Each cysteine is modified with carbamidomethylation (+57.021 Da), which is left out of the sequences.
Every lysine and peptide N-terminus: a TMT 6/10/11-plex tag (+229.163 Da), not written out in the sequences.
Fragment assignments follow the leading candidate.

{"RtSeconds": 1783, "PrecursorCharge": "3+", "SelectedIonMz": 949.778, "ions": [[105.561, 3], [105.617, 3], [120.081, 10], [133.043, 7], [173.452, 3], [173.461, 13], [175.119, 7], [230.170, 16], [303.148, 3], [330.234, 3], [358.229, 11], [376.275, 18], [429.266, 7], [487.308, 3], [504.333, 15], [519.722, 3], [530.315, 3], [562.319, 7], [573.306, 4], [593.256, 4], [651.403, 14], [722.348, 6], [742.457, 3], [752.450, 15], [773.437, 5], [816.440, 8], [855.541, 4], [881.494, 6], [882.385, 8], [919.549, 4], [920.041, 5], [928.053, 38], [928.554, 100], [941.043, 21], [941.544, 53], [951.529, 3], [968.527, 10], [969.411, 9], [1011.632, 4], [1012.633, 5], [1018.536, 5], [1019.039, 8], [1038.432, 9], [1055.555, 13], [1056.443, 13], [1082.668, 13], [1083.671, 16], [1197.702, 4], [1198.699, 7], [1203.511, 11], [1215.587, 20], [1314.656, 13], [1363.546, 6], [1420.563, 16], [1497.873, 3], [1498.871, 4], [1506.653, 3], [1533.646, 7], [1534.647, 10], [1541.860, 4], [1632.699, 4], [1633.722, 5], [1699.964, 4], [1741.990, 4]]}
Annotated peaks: y1 +K 376.275; y2 +Q 504.333; y3 +F 651.403; y4 +T 752.450; y5 +E 881.494; y6 +S 968.527; y7 +S 1055.555; y8 +C 1215.587; y9 +V 1314.656; b3 +GFQ 562.319; b4 +C 722.348; b5 +C 882.385; b6 +S 969.411; b7 +S 1056.443; b8 +F 1203.511; b9 +C 1363.546; b10 +G 1420.563; b11 +I 1533.646; y2-17 487.308; b7-18 1038.432; Imm-F 120.081; Imm-C(cam) 133.043; intact tag 230.170; b11 isotope 1534.647
Sequence: GFQCCSSFCGIVCSSETFQK
Probability: 0.90
Elemental formula: C115[13C]8H189N29[15N]2O38S4 | Cleavages seen: 17 of 19 | From protein: WAP four-disulfide core domain protein 13 (WFDC13, Q8IUB5) | Residues: 58-77 | Measured neutral mass: 2846.312 Da

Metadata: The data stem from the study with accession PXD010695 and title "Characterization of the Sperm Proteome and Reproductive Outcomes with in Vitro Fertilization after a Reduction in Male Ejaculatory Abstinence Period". The sample analysed here came from Homo sapiens. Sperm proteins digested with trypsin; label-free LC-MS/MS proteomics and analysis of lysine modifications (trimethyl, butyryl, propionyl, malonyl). Sample conditions: material: sperm from semen; clinical group: normal. Digestion protease: trypsin. Recorded with HCD fragmentation (instrument: Orbitrap Fusion).